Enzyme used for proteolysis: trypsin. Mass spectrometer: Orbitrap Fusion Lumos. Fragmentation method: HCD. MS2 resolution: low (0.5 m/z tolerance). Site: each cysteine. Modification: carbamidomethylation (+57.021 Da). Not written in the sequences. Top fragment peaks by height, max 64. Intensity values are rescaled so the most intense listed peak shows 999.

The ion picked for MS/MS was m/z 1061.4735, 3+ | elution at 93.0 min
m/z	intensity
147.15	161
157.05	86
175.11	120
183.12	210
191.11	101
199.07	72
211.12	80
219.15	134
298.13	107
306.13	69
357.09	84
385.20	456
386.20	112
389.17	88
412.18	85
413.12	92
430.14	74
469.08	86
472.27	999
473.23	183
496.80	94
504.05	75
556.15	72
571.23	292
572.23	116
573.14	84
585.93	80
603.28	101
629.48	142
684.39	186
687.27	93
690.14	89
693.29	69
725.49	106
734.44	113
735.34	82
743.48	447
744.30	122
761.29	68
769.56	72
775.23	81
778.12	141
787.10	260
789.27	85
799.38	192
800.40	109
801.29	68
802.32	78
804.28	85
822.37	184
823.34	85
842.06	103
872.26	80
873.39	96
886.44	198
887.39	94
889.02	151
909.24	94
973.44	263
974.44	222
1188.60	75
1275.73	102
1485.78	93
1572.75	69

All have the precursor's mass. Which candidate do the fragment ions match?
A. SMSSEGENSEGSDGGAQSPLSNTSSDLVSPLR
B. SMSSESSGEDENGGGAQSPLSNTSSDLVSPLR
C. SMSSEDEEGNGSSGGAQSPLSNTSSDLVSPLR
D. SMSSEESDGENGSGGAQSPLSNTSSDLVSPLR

SMSSEGENSEGSDGGAQSPLSNTSSDLVSPLR, candidate A.

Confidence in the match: 99%
Assigned peaks: 157.05 y1-H2O+, 175.11 y1+, 191.11 a2+, 219.15 b2+, 306.13 b3+, 385.20 y3+, 386.20 y3+ isotope, 472.27 y4+, 473.23 y4+ isotope, 504.05 b5-H2O+, 571.23 y5+, 572.23 y5+ isotope, 684.39 y6+, 690.14 b7-H2O+, 743.48 y14++, 787.10 y15++, 799.38 y7+, 800.40 y7+ isotope, 804.28 b8-H2O+, 822.37 b8+, 823.34 b8+ isotope, 842.06 y16-H2O++, 886.44 y8+, 887.39 y8+ isotope, 889.02 b19-H2O++, 909.24 b9+, 973.44 y9+, 1188.60 y11+, 1275.73 y12+, 1485.78 y14+, 1572.75 y15+